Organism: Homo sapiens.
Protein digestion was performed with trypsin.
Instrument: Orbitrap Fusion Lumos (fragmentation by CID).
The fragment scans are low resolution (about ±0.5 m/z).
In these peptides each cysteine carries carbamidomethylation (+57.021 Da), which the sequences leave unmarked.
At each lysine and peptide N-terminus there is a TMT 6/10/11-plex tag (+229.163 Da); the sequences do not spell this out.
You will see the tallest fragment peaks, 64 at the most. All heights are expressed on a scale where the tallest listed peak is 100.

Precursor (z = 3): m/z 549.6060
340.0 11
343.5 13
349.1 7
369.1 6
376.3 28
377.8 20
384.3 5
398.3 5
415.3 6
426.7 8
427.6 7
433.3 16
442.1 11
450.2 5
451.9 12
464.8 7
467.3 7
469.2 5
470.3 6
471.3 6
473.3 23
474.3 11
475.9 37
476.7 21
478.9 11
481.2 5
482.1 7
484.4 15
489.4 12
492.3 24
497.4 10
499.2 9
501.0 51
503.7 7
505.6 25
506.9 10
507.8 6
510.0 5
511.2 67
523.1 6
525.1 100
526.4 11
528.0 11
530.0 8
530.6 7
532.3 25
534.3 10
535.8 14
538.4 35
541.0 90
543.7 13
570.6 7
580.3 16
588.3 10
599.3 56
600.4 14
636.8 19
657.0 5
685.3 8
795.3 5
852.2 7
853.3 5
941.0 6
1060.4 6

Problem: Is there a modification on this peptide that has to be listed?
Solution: Yes. What should be reported: phosphorylation on S7.

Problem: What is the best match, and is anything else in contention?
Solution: QGPSPVS(+79.97)PNALDR, probability 99%

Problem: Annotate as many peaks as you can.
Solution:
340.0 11 ?
343.5 13 y6^2
349.1 7 ?
369.1 6 ?
376.3 28 ?
377.8 20 y7-98^2
384.3 5 ?
398.3 5 ?
415.3 6 b2
426.7 8 y7^2
427.6 7 ?
433.3 16 ?
442.1 11 ?
450.2 5 ?
451.9 12 ?
464.8 7 ?
467.3 7 ?
469.2 5 ?
470.3 6 ?
471.3 6 ?
473.3 23 ?
474.3 11 ?
475.9 37 y9-98^2 or y8^2
476.7 21 ?
478.9 11 ?
481.2 5 b8-98^2
482.1 7 ?
484.4 15 a3
489.4 12 ?
492.3 24 ?
497.4 10 ?
499.2 9 ?
501.0 51 ?
503.7 7 ?
505.6 25 ?
506.9 10 ?
507.8 6 ?
510.0 5 ?
511.2 67 ?
523.1 6 ?
525.1 100 y9^2
526.4 11 ?
528.0 11 ?
530.0 8 ?
530.6 7 ?
532.3 25 ?
534.3 10 ?
535.8 14 ?
538.4 35 b9-98^2
541.0 90 ?
543.7 13 p-18^3
570.6 7 ?
580.3 16 ?
588.3 10 y5
599.3 56 b4
600.4 14 b4 13C
636.8 19 ?
657.0 5 ?
685.3 8 y6
795.3 5 b6
852.2 7 ?
853.3 5 ?
941.0 6 ?
1060.4 6 ?

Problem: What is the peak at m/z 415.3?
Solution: m/z 415.3 is labelled b2, which refers to the first 2 residues (QG), charge 1+.

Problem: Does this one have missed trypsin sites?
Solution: No missed sites.